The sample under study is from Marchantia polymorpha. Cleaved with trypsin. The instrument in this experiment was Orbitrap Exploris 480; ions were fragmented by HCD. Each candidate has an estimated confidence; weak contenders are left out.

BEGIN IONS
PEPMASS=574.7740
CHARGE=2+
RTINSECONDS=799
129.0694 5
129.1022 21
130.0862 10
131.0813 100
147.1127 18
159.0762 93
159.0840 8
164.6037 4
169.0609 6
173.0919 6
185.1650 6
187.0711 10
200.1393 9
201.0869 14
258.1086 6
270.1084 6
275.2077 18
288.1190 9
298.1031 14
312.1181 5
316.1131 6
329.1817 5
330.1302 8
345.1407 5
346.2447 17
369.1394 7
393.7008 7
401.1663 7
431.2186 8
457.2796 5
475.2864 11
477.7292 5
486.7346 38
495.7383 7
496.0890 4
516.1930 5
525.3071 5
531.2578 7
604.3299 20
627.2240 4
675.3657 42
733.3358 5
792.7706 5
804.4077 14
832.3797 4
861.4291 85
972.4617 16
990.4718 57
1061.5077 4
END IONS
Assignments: y(1) = 147.1127; y(2) = 275.2077; y(3) = 346.2447; y(4) = 475.2864; y(5) = 604.3299; y(6) = 675.3657; y(7) = 804.4077; y(8) = 861.4291; y(8)++ = 431.2186; y(9) = 990.4718; y(9)++ = 495.7383; y(10) = 1061.5077; y(10)++ = 531.2578; b(2) = 159.0762; b(3) = 288.1190; b(4) = 345.1407; y(1)-H2O = 129.1022; y(1)-NH3 = 130.0862; y(4)-H2O = 457.2796; y(6)-H2O++ = 329.1817; y(7)-H2O++ = 393.7008; y(9)-H2O = 972.4617; y(9)-H2O++ = 486.7346; b(3)-H2O = 270.1084; a(2) = 131.0813; int EG-H2O = 169.0609; int AE-CO = 173.0919; int EG = 187.0711; int AK = 200.1393; int AE = 201.0869; int AEG = 258.1086; int EGE-H2O = 298.1031; int EAE-H2O = 312.1181; int EGE = 316.1131; int EAE = 330.1302; int AEEA = 401.1663
Best match: SAEGEAEEAKK (prob. 99%)
Calculated monoisotopic mass: 1147.5357 Da
Error: -2.0 ppm
Intensity explained: 91%
Bond coverage: 10 of 10
Precursor neutral mass: 1147.533 Da
Termini: one end was not made by the enzyme
Stretches of unproven order: none